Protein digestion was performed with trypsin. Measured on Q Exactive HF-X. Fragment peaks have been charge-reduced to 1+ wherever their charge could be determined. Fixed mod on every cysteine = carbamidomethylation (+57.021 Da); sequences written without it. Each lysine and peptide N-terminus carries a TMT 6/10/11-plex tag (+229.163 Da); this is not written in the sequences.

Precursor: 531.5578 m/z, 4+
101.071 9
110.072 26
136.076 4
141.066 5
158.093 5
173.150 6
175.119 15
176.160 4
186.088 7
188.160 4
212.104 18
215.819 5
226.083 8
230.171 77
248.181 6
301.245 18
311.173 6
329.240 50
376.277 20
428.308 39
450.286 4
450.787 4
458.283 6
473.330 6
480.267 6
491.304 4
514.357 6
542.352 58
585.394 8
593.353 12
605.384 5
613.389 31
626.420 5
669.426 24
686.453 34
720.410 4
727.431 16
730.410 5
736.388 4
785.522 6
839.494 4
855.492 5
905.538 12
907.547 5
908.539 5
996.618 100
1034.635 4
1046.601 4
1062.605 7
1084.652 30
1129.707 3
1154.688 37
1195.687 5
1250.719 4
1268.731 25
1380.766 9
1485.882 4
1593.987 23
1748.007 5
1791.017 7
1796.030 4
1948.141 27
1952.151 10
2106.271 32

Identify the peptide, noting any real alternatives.
VVNANQNASPNVPGKR
How sure: high

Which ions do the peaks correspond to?
996.618 is y7 | 230.171 is intact tag | 542.352 is b3 | 329.240 is b1 | 428.308 is b2 | 1154.688 is y9 | 686.453 is y4 | 613.389 is b4 | 1268.731 is y10 | 669.426 is y4-NH3 | 212.104 is int(PN) | 301.245 is a1 | 727.431 is b5 | 175.119 is y1 | 101.071 is Q immonium | 585.394 is a4 | 186.088 is int(NA) | 785.522 is y5 | 311.173 is int(PNV) | 514.357 is a3 | 855.492 is b6 | 158.093 is y1-NH3 | 450.787 is y6^2 13C | 1250.719 is y10-H2O | 450.286 is y6^2

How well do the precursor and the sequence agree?
The calculated m/z comes out at 531.5576, for an error of +0.4 ppm.

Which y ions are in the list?
y1, y4, y5, y6, y7, y9 and y10.

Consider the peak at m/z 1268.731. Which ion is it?
m/z 1268.731 is due to y10, that is, the last 10 residues (NASPNVPGKR), charge 1+.